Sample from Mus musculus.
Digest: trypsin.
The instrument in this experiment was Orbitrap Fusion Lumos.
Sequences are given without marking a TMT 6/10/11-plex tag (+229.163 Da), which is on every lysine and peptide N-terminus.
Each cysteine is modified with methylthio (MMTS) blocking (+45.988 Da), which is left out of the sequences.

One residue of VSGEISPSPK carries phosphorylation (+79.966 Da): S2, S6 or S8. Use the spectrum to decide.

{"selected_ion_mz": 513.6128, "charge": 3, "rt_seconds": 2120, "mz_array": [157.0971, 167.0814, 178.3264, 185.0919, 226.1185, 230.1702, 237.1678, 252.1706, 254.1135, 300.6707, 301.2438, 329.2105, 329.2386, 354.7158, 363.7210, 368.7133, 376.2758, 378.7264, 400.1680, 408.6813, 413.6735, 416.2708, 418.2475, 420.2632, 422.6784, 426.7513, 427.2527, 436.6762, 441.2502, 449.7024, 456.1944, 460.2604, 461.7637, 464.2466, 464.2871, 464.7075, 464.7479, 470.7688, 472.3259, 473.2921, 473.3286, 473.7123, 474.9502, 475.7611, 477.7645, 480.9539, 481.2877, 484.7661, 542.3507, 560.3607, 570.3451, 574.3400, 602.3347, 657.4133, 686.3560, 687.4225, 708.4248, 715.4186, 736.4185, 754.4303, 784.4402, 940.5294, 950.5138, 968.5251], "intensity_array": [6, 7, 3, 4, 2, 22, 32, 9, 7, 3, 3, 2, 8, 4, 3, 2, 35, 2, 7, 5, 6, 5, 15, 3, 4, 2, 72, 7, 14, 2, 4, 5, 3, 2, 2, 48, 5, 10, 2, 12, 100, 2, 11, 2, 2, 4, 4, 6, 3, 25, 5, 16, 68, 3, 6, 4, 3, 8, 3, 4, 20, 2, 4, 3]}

The site that agrees with y4²⁺ at 329.2105, y3 at 560.3607 and y4 at 657.4133 is S6 and not S8. The modification must be on S6, not on S2, to fit b3 at 473.2921, b4 at 602.3347 and b5 at 715.4186. So it is S6: VSGEIS(ph)PSPK.

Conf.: 0.99
Fragment annotation: int(PS-CO) = 157.10; int(PS-H2O) = 167.08; int(PS) = 185.09; whole tag = 230.17; y2²⁺ = 237.17; a1 = 301.24; y4²⁺ = 329.21; b1 = 329.24; y5-H3PO4²⁺ = 363.72; y1 = 376.28; b2 = 416.27; y6-H3PO4²⁺ = 420.26; b3 = 473.29; y2 = 473.33; prec-H3PO4³⁺ = 480.95; prec-H3PO4³⁺+i = 481.29; y3-H2O = 542.35; y3 = 560.36; a4 = 574.34; b4 = 602.33; y4 = 657.41; a5 = 687.42; b5 = 715.42; b6-H3PO4 = 784.44; b8-H3PO4 = 968.53